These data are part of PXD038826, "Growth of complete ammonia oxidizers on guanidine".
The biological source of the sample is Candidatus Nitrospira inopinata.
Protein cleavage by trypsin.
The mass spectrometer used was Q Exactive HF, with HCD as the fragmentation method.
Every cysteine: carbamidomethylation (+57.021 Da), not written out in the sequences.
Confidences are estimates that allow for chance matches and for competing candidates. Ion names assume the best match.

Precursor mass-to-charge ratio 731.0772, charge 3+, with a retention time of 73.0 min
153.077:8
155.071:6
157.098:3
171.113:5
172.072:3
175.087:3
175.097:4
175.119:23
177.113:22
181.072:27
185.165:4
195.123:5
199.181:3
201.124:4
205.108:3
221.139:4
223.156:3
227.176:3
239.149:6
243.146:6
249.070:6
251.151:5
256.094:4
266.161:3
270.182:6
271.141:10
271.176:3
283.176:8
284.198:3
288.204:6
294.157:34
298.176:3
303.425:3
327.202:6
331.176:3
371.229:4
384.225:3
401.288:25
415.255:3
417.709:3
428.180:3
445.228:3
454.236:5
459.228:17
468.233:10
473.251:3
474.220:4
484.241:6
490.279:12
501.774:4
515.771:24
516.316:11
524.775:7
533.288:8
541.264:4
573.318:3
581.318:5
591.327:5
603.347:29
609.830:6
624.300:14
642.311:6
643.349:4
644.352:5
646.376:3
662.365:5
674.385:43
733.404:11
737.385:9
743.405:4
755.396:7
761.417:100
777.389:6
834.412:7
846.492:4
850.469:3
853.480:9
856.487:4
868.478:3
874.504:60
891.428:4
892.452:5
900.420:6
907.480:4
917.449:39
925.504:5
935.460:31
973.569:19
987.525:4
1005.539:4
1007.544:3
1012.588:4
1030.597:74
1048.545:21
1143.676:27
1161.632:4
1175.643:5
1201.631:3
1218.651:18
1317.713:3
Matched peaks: {"y1": 175.119, "y2": 288.204, "y3": 401.288, "y4": 516.316, "y5": 603.347, "y6": 674.385, "y7": 761.417, "y8": 874.504, "y9": 973.569, "y10": 1030.597, "y11": 1143.676, "b1": 181.072, "b2": 294.157, "b4": 490.279, "b5": 591.327, "b6": 662.365, "b7": 777.389, "b8": 834.412, "b8^2": 417.709, "b9": 935.460, "b9^2": 468.233, "b10": 1048.545, "b10^2": 524.775, "b11": 1161.632, "b11^2": 581.318, "b12": 1218.651, "b12^2": 609.830, "b13": 1317.713, "y2-NH3": 271.176, "y7-H2O": 743.405, "y8-H2O": 856.487, "y10-H2O": 1012.588, "b5-H2O": 573.318, "b6-H2O": 644.352, "b9-H2O": 917.449, "b9-H2O^2": 459.228, "b10-H2O^2": 515.771, "a1": 153.077, "a2": 266.161, "GV internal": 157.098, "IG internal": 171.113, "II-CO internal": 199.181, "VT internal": 201.124, "II internal": 227.176, "IGV internal": 270.182, "IIG internal": 284.198, "PVT internal": 298.176, "VLSA internal": 371.229, "PVTAD internal": 484.241, "PVTADG internal": 541.264}
Candidate sequences:
  [Carbamyl]-HIPVTADGTIIGVLSASDLLR, probability 80%